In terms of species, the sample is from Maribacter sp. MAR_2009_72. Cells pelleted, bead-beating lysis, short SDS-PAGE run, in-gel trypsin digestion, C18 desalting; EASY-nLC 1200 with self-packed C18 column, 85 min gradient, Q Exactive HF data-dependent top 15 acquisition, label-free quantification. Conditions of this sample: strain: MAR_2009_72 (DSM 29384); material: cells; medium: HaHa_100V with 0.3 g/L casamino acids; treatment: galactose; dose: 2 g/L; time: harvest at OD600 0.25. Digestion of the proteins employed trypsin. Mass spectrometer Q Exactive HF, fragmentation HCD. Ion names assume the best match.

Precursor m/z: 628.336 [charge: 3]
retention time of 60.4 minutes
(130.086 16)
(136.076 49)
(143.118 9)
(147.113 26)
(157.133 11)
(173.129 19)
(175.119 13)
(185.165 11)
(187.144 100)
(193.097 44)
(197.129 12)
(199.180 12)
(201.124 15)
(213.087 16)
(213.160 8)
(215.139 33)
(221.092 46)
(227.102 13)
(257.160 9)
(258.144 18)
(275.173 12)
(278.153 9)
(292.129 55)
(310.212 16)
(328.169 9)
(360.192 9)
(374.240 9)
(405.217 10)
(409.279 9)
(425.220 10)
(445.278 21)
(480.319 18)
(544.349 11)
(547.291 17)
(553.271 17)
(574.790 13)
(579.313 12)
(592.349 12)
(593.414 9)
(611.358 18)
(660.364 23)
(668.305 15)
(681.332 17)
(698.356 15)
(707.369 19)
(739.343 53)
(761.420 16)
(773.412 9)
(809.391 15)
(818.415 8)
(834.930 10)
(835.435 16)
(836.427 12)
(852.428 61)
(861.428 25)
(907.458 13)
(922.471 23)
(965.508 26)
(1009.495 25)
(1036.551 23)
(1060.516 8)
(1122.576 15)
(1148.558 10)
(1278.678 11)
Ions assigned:
y1	147.113
y4	445.278
y5	592.349
y6	707.369
y7	835.435
y8	922.471
y9	1009.495
y10	1122.576
y12	1278.678
y15 2+	834.930
b2	215.139
b7	761.420
y1-NH3	130.086
y7-NH3	818.415
y10-NH3 2+	553.271
b2-H2O	197.129
a2	187.144
Call: TLFDKGVISSQDFNALK
Reliability: confident, 98%
PTMs: none | Formula: C85H135N21O27 | Intensity explained: 31% | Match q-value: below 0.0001 | Neutral mass: 1881.986 Da
Probably mixed in: GYALLANEFMK (2+, m/z 628.82): b2 221.092, y2 278.153, b3 292.129, b4 405.217, y3 425.220, y5 668.305, y6 739.343, y7 852.428, y8 965.508, y9 1036.551